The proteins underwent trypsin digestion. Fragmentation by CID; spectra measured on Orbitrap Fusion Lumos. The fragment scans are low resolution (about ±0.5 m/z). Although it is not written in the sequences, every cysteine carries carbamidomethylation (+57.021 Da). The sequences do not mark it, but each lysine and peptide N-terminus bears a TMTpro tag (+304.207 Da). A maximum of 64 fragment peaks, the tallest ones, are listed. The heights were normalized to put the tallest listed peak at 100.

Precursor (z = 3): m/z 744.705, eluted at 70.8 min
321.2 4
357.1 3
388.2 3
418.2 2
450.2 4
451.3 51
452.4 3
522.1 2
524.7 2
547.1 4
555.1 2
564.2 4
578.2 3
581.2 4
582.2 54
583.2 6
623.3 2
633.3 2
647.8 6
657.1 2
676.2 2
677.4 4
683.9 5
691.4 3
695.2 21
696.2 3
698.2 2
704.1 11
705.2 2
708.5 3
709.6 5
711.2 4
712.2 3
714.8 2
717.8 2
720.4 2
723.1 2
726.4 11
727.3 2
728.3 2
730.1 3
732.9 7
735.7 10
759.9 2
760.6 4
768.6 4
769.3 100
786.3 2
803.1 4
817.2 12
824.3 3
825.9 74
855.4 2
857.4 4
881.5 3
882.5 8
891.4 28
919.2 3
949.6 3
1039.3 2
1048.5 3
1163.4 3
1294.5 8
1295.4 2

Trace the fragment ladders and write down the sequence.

The neutral mass of the precursor (m/z 744.705, 3+) is 2231.093 Da.

Starting from water plus a proton (19.018), the y series reads from the C-terminus:
y1 451.3: +432.3 = K(+304.21)
y3 695.2: +243.9 = a gap that could be D + E, or F + P, or L/I + M, or M(+15.99) + P
y4 824.3: +129.1 = E
Delta (MH+ - last y): 1407.8 = residues left unassigned

b series, reading in from the N-terminus, initial value a proton (1.007):
b1 418.2: +417.2 = L/I with the terminal +304.21
b2 547.1: +128.9 = E
b3 676.2: +129.1 = E
b5 919.2: +243.0 = a gap that could be D + Q, or E + N, or G + W, or R + S
b6 1048.5: +129.3 = E
b7 1163.4: +114.9 = D
b8 1294.5: +131.1 = M

Between the cleavages of b 1294.5 and y 824.3, by the precursor mass: 114.3 = N

Sequence with mass gaps: LEE[gap 243.0]EDMNE[gap 243.9]K. Read L as L or I.

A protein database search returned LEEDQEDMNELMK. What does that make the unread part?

Gap 243.0 -> DQ (243.086)
Gap 243.9 -> LM (244.125)
Whole peptide: calculated 2231.095 Da, measured 2231.093.

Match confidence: 99%
Fragment annotation: 451.3 [y1], 695.2 [y3], 824.3 [y4], 657.1 [y8^2], 418.2 [b1], 547.1 [b2], 676.2 [b3], 919.2 [b5], 1048.5 [b6], 1163.4 [b7], 1294.5 [b8], 647.8 [b8^2], 769.3 [b10^2], 825.9 [b11^2], 564.2 [y2-H2O], 677.4 [y3-H2O], 882.5 [b12-H2O^2], 582.2 [y2 or b7^2], 817.2 [b11-H2O^2 or b11-NH3^2], 891.4 [b12^2 or a5], 452.4 [y1 M+1], 696.2 [y3 M+1], 1295.4 [b8 M+1]